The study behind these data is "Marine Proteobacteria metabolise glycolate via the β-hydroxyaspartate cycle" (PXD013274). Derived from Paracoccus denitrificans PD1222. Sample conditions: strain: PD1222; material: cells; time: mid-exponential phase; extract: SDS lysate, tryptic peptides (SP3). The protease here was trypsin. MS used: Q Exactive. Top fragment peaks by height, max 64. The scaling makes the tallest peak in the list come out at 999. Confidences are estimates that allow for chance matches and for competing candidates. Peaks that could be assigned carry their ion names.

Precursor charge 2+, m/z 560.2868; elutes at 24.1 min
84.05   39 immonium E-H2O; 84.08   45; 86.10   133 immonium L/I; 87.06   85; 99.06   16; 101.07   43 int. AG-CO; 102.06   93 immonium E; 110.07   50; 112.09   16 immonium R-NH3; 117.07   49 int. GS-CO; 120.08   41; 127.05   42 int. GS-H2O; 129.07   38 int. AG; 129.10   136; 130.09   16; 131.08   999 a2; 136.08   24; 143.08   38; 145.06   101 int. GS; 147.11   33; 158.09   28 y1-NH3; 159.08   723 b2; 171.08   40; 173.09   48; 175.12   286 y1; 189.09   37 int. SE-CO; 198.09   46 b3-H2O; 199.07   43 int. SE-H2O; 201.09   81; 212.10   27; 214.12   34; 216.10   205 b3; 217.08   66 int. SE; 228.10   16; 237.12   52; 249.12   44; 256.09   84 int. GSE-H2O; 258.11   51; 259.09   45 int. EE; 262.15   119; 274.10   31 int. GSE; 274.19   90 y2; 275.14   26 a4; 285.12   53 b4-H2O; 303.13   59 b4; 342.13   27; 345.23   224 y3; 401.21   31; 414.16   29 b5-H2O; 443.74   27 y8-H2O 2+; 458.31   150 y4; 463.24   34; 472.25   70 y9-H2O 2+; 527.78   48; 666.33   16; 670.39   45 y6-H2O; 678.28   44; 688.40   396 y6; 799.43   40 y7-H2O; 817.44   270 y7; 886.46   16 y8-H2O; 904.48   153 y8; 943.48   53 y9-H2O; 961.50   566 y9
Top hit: SAGSEETLAVR
Chance of being right: 99%
Modified residues: none | Monoisotopic mass: 1118.5568 Da | Mass error: +2.0 ppm | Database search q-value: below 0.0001 | Protein's organism: Paracoccus denitrificans | Order not shown by the fragments: S1-A2, E6-T7